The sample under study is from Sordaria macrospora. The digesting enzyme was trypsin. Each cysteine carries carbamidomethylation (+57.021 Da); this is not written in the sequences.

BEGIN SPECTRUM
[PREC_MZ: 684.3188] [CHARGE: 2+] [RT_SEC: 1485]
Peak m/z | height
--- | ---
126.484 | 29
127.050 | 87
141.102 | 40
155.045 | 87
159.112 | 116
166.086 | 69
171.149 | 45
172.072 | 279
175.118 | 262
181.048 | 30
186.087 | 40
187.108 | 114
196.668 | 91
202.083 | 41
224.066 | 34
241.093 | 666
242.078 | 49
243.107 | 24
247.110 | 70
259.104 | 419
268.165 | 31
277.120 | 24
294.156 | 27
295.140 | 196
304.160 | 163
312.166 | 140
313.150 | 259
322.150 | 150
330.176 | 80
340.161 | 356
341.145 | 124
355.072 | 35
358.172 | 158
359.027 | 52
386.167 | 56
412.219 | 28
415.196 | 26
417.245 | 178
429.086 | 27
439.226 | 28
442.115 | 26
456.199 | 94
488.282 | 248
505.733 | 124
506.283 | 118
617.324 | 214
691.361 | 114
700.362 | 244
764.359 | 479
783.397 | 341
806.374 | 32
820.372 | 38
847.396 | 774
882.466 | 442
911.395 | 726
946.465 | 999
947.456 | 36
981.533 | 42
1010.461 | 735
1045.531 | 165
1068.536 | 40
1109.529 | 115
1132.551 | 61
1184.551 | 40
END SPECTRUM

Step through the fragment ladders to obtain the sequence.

The precursor, m/z 684.3188 with charge state 2+, has neutral mass 1366.623 Da.

y ladder from the C-terminus, baseline water + proton = 19.018:
y1 175.118: +156.100 = R
y2 304.160: +129.042 = E
y3 417.245: +113.085 = L/I
y4 488.282: +71.037 = A
y5 617.324: +129.042 = E
y6 764.359: +147.035 = M(+15.99)
y7 911.395: +147.036 = M(+15.99)
y8 1010.461: +99.066 = V
y9 1109.529: +99.068 = V
Gap from the last y ion to MH+: 258.10 = a mass that would fit E + E

b series, read from the N-terminus, starting from a proton (1.007):
b2 172.072: +171.065 = a gap that could be G + N
b3 259.104: +87.032 = S
b4 358.172: +99.068 = V

Combined: [171.065]SVVM[Oxidation]M[Oxidation]EALER. These steps give only the mass of each gap. I and L are not distinguished.

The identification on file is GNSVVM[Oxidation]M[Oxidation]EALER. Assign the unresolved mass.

171.065 = GN (calculated 171.064)
Calculated mass 1366.622 Da; observed 1366.623 Da.

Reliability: almost certain
Peak annotations: y1+ at 175.12, y2+ at 304.16, y3+ at 417.25, y4+ at 488.28, y5+ at 617.32, y6+ at 764.36, y7+ at 911.40, y7++ at 456.20, y8+ at 1010.46, y8++ at 505.73, y9+ at 1109.53, b2+ at 172.07, b3+ at 259.10, b4+ at 358.17, y6-CH4SO+ at 700.36, y7-CH4SO+ at 847.40, y8-CH4SO+ at 946.47, y9-CH4SO+ at 1045.53, b2-NH3+ at 155.05, b3-H2O+ at 241.09, b3-NH3+ at 242.08, b4-H2O+ at 340.16, b4-NH3+ at 341.15, b5-H2O+ at 439.23, a4+ at 330.18, int. SV-CO at 159.11, int. SV at 187.11, int. NS at 202.08, int. VM[Oxidation] at 247.11